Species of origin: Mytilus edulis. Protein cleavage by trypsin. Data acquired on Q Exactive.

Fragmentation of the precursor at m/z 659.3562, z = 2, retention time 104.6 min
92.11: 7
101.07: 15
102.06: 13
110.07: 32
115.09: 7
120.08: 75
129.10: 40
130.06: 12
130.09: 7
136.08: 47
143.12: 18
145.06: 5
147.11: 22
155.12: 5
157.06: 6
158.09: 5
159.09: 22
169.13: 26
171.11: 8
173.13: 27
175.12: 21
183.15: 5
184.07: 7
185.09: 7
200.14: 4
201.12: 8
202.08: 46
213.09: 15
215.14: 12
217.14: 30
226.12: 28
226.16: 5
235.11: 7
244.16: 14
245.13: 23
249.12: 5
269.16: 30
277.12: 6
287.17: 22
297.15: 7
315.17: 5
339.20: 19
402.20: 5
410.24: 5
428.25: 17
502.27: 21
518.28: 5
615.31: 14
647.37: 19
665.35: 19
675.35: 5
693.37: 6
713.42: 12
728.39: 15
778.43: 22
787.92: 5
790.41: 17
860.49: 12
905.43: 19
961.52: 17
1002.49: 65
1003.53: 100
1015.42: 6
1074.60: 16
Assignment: GGSIPQLFELEK
Match probability: 99%
Modifications: none; Elemental formula: C60H96N14O19; Matched intensity: 41%; Cleavages seen: 6 of 11; Protein: glutamate synthase (ferredoxin) (MEDL_12458, A0A8S3QPV7); Taxon: Mytilus edulis; Precursor neutral mass: 1316.698 Da
Labelled peaks: y1+ 147.11, y4+ 518.28, y5+ 665.35, y6+ 778.43, y8+ 1003.53, y8++ 502.27, b3+ 202.08, b4+ 315.17, y1-H2O+ 129.10, y1-NH3+ 130.09, b3-H2O+ 184.07, b4-H2O+ 297.15, a4+ 287.17, internal IPQ 339.20, internal PQLFE 615.31, internal PQLFEL 728.39, imm. Q 101.07, imm. E 102.06, imm. F 120.08